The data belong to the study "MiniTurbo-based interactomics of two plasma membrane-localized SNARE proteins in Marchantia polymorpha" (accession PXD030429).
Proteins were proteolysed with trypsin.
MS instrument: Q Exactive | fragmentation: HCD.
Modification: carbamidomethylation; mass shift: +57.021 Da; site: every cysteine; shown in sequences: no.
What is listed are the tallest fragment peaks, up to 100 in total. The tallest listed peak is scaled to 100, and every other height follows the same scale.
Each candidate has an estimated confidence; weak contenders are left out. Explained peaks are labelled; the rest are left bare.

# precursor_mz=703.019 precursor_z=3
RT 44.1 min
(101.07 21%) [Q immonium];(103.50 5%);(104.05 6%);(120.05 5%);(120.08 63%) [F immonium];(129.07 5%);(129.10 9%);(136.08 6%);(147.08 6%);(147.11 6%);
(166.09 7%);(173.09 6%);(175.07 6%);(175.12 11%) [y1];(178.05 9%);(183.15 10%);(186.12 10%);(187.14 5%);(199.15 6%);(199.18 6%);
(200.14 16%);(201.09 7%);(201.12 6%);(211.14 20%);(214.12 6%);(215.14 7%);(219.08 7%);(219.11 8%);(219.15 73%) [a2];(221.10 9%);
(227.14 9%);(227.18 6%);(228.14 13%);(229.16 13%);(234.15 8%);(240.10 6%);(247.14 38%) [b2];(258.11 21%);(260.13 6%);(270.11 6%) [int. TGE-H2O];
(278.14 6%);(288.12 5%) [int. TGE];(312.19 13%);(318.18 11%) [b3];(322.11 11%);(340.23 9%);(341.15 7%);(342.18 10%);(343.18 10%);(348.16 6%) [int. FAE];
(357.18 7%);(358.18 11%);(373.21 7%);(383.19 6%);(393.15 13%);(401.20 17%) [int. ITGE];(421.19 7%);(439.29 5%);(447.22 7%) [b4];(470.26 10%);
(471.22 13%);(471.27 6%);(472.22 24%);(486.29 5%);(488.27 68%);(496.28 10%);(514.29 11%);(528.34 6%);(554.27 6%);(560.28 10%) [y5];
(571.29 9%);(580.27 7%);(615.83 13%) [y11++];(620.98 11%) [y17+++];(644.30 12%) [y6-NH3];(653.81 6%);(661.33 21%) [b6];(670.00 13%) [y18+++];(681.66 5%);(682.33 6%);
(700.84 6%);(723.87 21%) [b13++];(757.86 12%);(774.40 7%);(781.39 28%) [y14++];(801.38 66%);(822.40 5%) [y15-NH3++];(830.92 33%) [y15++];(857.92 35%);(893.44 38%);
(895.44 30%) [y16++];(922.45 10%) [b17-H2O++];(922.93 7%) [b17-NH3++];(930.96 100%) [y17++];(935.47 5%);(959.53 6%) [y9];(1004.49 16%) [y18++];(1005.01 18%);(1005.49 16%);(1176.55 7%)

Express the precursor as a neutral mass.
2106.035 Da, obtained as 3 × (m/z − 1.00728).

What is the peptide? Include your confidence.
VFAEVDTDRDGKITGEQAR
Reliability: very high